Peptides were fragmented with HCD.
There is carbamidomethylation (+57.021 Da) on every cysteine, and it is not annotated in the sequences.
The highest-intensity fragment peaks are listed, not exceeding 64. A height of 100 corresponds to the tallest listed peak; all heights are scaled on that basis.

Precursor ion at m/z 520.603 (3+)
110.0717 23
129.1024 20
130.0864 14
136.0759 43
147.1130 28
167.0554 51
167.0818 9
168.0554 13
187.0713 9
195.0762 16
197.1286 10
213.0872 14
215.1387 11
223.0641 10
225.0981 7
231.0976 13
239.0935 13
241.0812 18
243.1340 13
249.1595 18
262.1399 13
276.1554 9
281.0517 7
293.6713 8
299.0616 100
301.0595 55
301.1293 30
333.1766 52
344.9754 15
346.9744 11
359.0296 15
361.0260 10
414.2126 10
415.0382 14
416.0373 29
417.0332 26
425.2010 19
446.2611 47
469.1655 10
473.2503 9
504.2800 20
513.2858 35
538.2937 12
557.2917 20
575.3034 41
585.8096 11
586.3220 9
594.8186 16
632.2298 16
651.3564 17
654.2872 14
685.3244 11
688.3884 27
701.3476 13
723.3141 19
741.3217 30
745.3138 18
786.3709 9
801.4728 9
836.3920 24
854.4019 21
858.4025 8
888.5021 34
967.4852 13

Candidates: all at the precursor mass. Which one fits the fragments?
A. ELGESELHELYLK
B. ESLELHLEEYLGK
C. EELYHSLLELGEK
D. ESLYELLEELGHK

C fits best.

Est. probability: 99%
Fragment annotation: 110.07 -> imm. H; 129.10 -> y_1-H2O; 130.09 -> y_1-NH3; 136.08 -> imm. Y; 147.11 -> y_1; 187.07 -> int GE; 215.14 -> int EL-CO; 225.10 -> int HS; 231.10 -> a_2; 241.08 -> b_2-H2O; 243.13 -> int EL; 276.16 -> y_2; 301.13 -> int YH; 333.18 -> y_3; 414.21 -> int LYH; 446.26 -> y_4; 504.28 -> y_9-H2O²⁺; 513.29 -> y_9²⁺; 557.29 -> y_5-H2O; 575.30 -> y_5; 585.81 -> y_10-H2O²⁺; 594.82 -> y_10²⁺; 651.36 -> y_11²⁺; 654.29 -> b_5-H2O; 688.39 -> y_6; 741.32 -> b_6-H2O; 801.47 -> y_7; 854.40 -> b_7-H2O; 888.50 -> y_8; 967.49 -> b_8-H2O